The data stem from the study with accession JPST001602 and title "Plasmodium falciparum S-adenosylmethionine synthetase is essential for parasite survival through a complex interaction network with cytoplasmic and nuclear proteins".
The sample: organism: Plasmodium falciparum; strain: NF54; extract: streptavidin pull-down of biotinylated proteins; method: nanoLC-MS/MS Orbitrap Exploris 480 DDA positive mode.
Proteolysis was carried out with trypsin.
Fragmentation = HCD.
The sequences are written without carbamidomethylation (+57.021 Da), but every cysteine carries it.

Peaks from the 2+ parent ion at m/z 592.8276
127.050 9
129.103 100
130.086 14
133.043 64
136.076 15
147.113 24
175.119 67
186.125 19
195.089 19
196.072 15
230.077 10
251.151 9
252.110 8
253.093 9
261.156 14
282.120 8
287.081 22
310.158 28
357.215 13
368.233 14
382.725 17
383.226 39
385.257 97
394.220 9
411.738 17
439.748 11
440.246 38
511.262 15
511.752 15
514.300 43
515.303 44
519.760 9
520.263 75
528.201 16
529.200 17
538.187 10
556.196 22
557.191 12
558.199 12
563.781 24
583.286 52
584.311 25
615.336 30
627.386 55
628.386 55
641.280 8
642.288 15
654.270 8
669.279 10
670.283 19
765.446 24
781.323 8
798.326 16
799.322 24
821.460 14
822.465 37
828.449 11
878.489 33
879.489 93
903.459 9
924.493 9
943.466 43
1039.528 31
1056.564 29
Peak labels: [(147.11, "y1"), (261.16, "y2"), (615.34, "y3"), (828.45, "y5"), (943.47, "y6"), (1056.56, "y7"), (357.22, "b3"), (924.49, "b6"), (129.10, "y1-H2O"), (130.09, "y1-NH3"), (1039.53, "y7-NH3"), (520.26, "y7-NH3^2+"), (511.26, "b7-NH3^2+"), (584.31, "precursor-NH3^2+")]
Interpretation: KLDNVK(bio)NK
Confidence: 90%
PTMs: biotinylation on K6
Elemental formula: C51H89N15O15S
Calculated mass: 1183.6383 Da
Bond coverage: 6 of 7
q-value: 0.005
Observed mass: 1183.641 Da
Order taken from the database: N4-V5